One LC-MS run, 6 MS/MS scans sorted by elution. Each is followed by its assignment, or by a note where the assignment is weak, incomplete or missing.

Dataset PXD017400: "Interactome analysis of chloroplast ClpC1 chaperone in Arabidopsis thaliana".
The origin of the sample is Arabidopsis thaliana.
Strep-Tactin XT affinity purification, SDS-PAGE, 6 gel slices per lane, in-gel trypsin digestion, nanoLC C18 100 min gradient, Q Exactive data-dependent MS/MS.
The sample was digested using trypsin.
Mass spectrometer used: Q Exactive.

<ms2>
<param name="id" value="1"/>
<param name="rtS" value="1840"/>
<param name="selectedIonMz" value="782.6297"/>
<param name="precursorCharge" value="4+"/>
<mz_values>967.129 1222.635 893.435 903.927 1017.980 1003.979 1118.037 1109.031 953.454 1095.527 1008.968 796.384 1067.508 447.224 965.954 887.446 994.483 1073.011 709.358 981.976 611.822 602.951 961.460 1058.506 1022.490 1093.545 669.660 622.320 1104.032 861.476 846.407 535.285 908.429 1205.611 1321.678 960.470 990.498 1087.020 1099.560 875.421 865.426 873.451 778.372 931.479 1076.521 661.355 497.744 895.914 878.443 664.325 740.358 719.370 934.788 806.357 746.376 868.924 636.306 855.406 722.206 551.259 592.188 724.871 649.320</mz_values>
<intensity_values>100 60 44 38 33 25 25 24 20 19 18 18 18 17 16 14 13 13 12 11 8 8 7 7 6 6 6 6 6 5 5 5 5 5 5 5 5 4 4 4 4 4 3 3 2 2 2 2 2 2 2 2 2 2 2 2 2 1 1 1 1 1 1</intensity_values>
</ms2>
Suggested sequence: EVPETERPFTFLRDSDDVTPSSSSSSVR
Estimated confidence: strong
Modified residues: none
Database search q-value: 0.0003
Protein match: Coproporphyrinogen-III oxidase 1, chloroplastic (CPX1, Q9LR75)
Protein positions: 54-81
Labelled peaks: 535.29: y5; 622.32: y6 +S; 709.36: y7 +S; 796.38: y8 +S; 893.44: y9 +P; 447.22: y9++; 994.48: y10 +T; 497.74: y10++; 1093.55: y11 +V; 1095.53: y20++; 934.79: y25+++; 967.13: y26+++ +P; 960.47: b16++; 1017.98: b17++ +D; 1067.51: b18++ +V; 1118.04: b19++ +T; 875.42: y9-H2O; 1076.52: y11-NH3; 1087.02: y20-NH3++; 1008.97: b17-H2O++; 1058.51: b18-H2O++; 1109.03: b19-H2O++; 778.37: precursor-NH3++++

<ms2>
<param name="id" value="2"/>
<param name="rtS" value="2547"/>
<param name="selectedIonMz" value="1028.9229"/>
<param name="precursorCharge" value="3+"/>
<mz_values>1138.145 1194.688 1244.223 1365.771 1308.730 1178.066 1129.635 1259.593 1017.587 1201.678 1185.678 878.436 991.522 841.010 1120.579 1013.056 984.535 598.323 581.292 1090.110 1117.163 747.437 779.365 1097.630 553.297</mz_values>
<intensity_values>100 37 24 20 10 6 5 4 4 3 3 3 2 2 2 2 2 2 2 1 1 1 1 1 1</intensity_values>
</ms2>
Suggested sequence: AVALNEVLPGSPTILVLGNEGTGLRPLVER
Estimated confidence: weak
Labelled peaks: 1097.63: y10; 1017.59: y19++; 1138.15: y22++ +PGS; 1194.69: y23++ +L; 1244.22: y24++ +V; 1308.73: y25++ +E; 1365.77: y26++ +N; 598.32: b6; 1129.64: y22-NH3++; 1185.68: y23-H2O++; 581.29: b6-NH3; 553.30: int PGSPTI

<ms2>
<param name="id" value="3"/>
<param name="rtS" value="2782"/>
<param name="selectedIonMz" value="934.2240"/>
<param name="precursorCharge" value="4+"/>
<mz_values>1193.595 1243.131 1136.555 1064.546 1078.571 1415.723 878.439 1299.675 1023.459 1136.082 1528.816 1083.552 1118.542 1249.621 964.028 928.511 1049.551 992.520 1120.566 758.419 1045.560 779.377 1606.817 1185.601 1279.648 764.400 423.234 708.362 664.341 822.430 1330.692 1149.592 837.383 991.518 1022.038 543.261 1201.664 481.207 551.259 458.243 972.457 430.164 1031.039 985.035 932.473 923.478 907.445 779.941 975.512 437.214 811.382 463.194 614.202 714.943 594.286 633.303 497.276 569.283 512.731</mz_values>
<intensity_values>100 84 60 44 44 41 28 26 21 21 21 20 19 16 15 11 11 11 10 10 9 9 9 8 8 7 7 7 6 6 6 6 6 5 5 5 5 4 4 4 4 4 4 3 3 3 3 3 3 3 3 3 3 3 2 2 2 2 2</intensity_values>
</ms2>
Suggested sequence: ALDWGPGGGPDLIVDDGGDATLLIHEGVKAEEIFEK
Estimated confidence: strong
Modified residues: none
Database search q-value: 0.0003
Labelled peaks: 1415.72: y12; 708.36: y12++; 1528.82: y13 +I; 928.51: y16++ +TLL; 964.03: y17++ +A; 1078.57: y20++ +GGD; 1136.08: y21++ +D; 1193.60: y22++ +D; 1243.13: y23++ +V; 1299.68: y24++ +I; 1064.55: y31+++; 1083.55: y32+++ +G; 543.26: b5; 811.38: b9; 1023.46: b11 +PD; 1136.56: b12 +L; 1249.62: b13 +I; 975.51: y8-H2O; 1118.54: b12-H2O; 1330.69: b14-H2O; 437.21: int IHEG; 481.21: int PGGGPD

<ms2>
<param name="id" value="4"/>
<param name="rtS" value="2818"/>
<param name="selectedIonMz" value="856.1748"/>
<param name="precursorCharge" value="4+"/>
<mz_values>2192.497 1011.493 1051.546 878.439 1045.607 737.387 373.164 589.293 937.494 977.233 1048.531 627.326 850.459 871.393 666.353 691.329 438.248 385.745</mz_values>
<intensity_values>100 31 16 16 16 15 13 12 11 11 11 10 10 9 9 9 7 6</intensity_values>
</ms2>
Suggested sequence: [Acetyl]-AALQYLESQKNAHPELGEWYNSLADLYQK
Estimated confidence: strong
Modified residues: acetylation on the N-terminus
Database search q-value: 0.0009
Labelled peaks: 666.35: y5; 737.39: y6 +A; 850.46: y7 +L; 937.49: y8 +S; 1051.55: y9 +N; 589.29: b5; 1011.49: b18++

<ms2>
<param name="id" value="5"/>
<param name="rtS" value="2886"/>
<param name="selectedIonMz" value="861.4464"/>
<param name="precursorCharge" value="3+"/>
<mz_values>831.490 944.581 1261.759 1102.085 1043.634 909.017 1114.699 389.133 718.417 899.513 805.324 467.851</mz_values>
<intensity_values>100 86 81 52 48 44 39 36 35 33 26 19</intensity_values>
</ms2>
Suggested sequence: DYTGDDVNVDNLFAVILGDKTAVK
Estimated confidence: strong
Modified residues: none
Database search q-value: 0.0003
Labelled peaks: 718.42: y7; 831.49: y8 +L; 944.58: y9 +I; 1043.63: y10 +V; 1114.70: y11 +A; 1261.76: y12 +F; 909.02: y17++; 1102.09: y21++; 389.13: int TGDD

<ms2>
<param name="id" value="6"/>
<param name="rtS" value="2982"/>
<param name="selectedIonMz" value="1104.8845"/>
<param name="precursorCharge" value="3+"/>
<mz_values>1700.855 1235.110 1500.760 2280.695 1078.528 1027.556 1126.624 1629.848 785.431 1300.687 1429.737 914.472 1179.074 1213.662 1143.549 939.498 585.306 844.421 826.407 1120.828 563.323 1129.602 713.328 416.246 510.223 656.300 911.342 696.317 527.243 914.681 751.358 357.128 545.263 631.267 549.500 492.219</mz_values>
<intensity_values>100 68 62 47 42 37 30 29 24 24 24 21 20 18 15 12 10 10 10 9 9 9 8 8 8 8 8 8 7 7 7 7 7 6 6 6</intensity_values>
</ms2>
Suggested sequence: QTIDSWILAEGPDSVAEAESSVLESLSSHVR
Estimated confidence: strong
Modified residues: none
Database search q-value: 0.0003
Labelled peaks: 585.31: y5; 785.43: y7 +SL; 914.47: y8 +E; 1027.56: y9 +L; 1126.62: y10 +V; 1213.66: y11 +S; 1300.69: y12 +S; 1429.74: y13 +E; 1500.76: y14 +A; 1700.86: y16 +AE; 1078.53: y21++; 1235.11: y24++ +LAE; 545.26: b5; 844.42: b7 +WI; 527.24: b5-H2O; 713.33: b6-H2O; 826.41: b7-H2O; 939.50: b8-H2O